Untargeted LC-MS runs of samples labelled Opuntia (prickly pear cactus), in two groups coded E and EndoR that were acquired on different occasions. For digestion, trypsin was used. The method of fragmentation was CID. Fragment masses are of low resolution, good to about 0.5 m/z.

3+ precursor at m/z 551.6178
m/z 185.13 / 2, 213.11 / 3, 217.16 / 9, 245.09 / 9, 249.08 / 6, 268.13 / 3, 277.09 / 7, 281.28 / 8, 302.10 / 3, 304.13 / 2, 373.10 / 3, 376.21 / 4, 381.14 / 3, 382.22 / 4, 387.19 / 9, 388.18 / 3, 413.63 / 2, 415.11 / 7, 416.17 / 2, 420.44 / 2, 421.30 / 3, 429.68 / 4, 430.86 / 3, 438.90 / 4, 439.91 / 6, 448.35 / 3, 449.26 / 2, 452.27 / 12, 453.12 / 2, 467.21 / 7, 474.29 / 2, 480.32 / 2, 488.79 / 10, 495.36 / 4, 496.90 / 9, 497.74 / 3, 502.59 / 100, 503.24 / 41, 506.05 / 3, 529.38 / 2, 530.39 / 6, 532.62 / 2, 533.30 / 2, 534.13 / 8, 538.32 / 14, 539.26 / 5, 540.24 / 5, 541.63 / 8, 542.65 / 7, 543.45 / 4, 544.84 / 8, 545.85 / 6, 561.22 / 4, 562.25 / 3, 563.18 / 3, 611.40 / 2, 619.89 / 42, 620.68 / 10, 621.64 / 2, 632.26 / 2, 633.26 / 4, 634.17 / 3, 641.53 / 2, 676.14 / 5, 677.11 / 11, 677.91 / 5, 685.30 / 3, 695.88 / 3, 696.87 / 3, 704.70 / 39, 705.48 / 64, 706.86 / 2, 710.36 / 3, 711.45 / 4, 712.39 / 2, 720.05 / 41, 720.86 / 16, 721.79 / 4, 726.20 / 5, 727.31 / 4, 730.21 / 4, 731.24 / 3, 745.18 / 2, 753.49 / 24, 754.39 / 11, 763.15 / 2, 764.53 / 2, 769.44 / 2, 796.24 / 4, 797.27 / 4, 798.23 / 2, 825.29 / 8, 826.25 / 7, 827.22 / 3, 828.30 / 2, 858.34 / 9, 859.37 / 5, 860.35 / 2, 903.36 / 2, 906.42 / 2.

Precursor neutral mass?
The m/z less the proton mass (1.00728), all multiplied by 3, is 1651.832 Da.

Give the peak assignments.
y5 at 561.22; y5^2 at 281.28; y9^2 at 488.79; y10^2 at 538.32; y11^2 at 619.89; y13^2 at 704.70; y14^2 at 753.49; y14^3 at 502.59; b2 at 245.09; b3 at 302.10; b4 at 415.11; b6 at 677.11; a2 at 217.16; a4 at 387.19; b4 iso1 at 416.17; b6 iso1 at 677.91

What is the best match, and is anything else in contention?
FPGLYVVNSDGSNKR
ID confidence: high, 99%
Competing matches: nothing close